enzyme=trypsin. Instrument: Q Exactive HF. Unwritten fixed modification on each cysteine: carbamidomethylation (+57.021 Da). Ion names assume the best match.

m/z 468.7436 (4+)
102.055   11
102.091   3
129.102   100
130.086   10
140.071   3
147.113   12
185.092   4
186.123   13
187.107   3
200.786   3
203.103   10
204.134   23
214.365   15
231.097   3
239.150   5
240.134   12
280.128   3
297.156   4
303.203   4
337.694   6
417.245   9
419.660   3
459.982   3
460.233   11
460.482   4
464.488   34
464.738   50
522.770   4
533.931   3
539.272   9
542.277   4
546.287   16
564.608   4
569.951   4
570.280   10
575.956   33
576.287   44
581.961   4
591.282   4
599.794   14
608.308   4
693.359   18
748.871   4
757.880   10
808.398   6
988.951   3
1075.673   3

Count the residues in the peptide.
Residue count: 17.

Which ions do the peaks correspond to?
147.113 -> y1 +K, 204.134 -> y2 +G, 303.203 -> y3 +V, 417.245 -> y4 +N, 546.287 -> y5 +E, 337.694 -> y6²⁺ +K, 522.770 -> y10²⁺, 693.359 -> y13²⁺ +NAR, 757.880 -> y14²⁺ +E, 808.398 -> y15²⁺ +T, 539.272 -> y15³⁺, 581.961 -> y16³⁺ +Q, 599.794 -> b11²⁺, 575.956 -> b16³⁺, 129.102 -> y1-H2O, 130.086 -> y1-NH3, 186.123 -> y2-H2O, 187.107 -> y2-NH3, 748.871 -> y14-H2O²⁺, 239.150 -> b2-H2O, 240.134 -> b2-NH3, 591.282 -> b11-NH3²⁺, 464.488 -> p-NH3⁴⁺, 185.092 -> int. PS, 203.103 -> int. TE-CO, 231.097 -> int. TE, 102.055 -> E immonium, 464.738 -> p-NH3⁴⁺ 13C, 576.287 -> b16³⁺ 13C

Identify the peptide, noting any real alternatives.
KQTENARPSGEKENVGK 99%